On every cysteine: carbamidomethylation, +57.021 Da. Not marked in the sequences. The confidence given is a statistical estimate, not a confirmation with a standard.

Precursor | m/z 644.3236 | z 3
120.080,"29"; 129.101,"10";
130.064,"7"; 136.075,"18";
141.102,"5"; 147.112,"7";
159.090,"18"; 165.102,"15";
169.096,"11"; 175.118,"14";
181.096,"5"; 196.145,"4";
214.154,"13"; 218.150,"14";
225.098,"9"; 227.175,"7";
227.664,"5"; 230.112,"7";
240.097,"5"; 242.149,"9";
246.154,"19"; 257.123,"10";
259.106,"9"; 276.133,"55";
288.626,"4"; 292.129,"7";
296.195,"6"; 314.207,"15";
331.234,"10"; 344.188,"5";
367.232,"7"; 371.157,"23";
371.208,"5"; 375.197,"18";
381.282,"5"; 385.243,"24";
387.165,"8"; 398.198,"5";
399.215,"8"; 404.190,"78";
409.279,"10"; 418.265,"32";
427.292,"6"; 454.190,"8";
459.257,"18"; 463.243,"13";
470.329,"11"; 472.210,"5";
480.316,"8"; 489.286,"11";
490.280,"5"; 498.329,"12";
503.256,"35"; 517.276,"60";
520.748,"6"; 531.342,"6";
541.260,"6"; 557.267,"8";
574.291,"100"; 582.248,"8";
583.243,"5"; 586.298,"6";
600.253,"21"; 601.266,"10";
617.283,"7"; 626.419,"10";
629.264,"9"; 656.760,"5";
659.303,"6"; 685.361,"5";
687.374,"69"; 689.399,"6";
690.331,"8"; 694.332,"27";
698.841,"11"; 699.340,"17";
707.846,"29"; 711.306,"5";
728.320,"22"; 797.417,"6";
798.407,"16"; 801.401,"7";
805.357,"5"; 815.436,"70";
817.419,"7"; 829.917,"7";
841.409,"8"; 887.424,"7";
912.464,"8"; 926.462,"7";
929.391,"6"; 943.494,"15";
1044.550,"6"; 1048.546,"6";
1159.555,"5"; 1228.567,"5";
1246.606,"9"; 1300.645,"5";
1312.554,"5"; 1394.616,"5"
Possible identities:
1) FQQIPASDTQQLAQEAR [99%]
Formula: C82H131N25O29 | Calculated monoisotopic mass: 1929.9545 Da | Bonds covered: 14 of 16 | Protein: Regulator of G-protein signaling 14 (RGS14, O43566) | Location: 103-119 | Stretches of unproven order: F1-Q2, P5-A6
Labelled peaks:
120.080 imm(F)
141.102 int PA-CO
169.096 int PA
175.118 y1
214.154 int QI-CO
230.112 int TQ
242.149 int QI
246.154 y2
257.123 int QQ
259.106 b2-NH3
276.133 b2
344.188 y6^2
371.157 int PASD
375.197 y3
387.165 b3-NH3
399.215 y7-H2O^2
404.190 b3
463.243 y8-H2O^2
503.256 y4
517.276 b4
557.267 y5-NH3
574.291 y5
685.361 b6
687.374 y6
698.841 y13-H2O^2
699.340 y13-NH3^2
707.846 y13^2
797.417 y7-H2O
798.407 y7-NH3
815.436 y7
887.424 b8
926.462 y8-NH3
943.494 y8
1044.550 y9
1159.555 y10
1246.606 y11

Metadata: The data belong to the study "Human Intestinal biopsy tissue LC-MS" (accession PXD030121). The origin of the sample is Homo sapiens. Proteomic analysis of colon biopsy tissue from ulcerative colitis patients, comparing responders and non-responders to infliximab, and severe versus mild disease without infliximab history. The aim is to identify candidate drug targets and predictors of non-response to infliximab. Sample details: material: colon biopsy tissue; clinical group: severe ulcerative colitis; treatment: none (no infliximab history). Enzymatic digestion was performed using trypsin. Fragmentation: HCD; instrument: Orbitrap Exploris 480.